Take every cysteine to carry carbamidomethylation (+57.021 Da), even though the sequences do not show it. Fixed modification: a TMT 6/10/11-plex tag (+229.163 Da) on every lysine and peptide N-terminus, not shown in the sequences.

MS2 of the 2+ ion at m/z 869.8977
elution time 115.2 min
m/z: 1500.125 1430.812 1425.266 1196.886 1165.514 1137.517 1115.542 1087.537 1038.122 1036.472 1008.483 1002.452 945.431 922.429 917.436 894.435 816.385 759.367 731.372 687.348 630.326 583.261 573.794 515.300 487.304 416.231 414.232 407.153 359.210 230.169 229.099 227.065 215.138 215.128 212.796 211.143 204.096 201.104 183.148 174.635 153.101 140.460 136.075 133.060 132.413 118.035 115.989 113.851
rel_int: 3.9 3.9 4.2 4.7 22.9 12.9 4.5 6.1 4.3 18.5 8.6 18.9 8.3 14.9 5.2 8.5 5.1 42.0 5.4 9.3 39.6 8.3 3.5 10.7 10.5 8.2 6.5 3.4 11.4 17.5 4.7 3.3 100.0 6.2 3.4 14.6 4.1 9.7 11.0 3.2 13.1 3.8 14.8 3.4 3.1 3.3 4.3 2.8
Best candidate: EGVDEYNEMPMPV, probability 99%
Precursor mass error: +0.9 ppm | Cleavages seen: 9 of 12 | Protein: Anion exchange protein 2 (SLC4A2, P04920) | Residues: 1229-1241 | Organism: Homo sapiens
Fragment ions: 136.075 -> imm. Y, 201.104 -> int MP-CO, 215.138 -> y2, 229.099 -> int MP, 230.169 -> whole tag, 359.210 -> b1, 407.153 -> int EYN, 416.231 -> b2, 487.304 -> a3, 515.300 -> b3, 630.326 -> b4, 731.372 -> a5, 759.367 -> b5, 894.435 -> a6, 922.429 -> b6, 1008.483 -> a7, 1036.472 -> b7, 1137.517 -> a8, 1165.514 -> b8

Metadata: Organism: Homo sapiens. Experimental condition: strain: KKU-055; material: biliary tract cancer cells; extract: whole proteome. Enzymatic digestion was performed using trypsin. MS/MS acquired on Q Exactive.